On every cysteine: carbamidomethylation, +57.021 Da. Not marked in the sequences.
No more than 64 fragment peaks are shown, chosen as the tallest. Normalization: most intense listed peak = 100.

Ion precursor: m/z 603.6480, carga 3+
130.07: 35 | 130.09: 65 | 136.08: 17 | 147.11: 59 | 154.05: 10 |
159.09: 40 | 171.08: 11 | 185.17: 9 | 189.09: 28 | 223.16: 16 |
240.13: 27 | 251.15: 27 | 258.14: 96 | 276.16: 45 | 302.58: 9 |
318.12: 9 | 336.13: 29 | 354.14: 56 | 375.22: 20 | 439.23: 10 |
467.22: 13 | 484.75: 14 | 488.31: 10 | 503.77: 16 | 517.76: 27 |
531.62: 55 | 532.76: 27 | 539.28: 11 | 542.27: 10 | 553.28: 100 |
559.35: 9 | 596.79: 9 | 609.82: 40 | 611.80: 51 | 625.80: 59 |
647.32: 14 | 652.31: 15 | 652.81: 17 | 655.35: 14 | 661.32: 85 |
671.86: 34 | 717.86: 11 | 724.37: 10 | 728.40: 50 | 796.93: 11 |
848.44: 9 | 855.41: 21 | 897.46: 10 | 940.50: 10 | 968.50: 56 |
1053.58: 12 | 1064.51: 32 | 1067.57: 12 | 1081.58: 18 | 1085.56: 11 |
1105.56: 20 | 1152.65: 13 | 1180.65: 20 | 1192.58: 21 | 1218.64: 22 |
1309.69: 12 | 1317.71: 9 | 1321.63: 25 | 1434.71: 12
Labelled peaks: {"y1+ +K": 147.11, "y2+ +E": 276.16, "y3+ +V": 375.22, "y4+ +L": 488.31, "y5+ +A": 559.35, "y9+": 1085.56, "y11++ +TR": 671.86, "y12++ +L": 728.40, "y13++ +H": 796.93, "y13+++": 531.62, "b3+ +SEH": 354.14, "b4+ +L": 467.22, "b6+ +TR": 724.37, "b9+ +PEN": 1064.51, "b9++": 532.76, "b10++ +W": 625.80, "b11+ +A": 1321.63, "b11++": 661.32, "b12+ +L": 1434.71, "b12++": 717.86, "y1-NH3+": 130.09, "y2-H2O+": 258.14, "b3-H2O+": 336.13, "b11-H2O++": 652.31, "b11-NH3++": 652.81, "a2+": 189.09, "a4+": 439.23, "int(HL-CO)": 223.16, "int(HL)": 251.15, "Imm-W": 159.09}
First choice: SEHLTRPENWALVEK [99%]
Modified residues: none | Theoretical neutral mass: 1807.9217 Da | Intensity explained: 58% | Bonds covered: 10 of 14 | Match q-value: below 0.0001 | Protein match: Adenosine kinase (KK1_013312, A0A151TIV7) | Location: 141-155 | Observed mass: 1807.922 Da

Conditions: The biological source of the sample is Cajanus cajan. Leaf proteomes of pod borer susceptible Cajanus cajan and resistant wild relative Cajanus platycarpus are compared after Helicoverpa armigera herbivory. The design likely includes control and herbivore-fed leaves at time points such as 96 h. Conditions of this sample: material: leaf. Proteins were proteolysed with trypsin. Run on Q Exactive HF.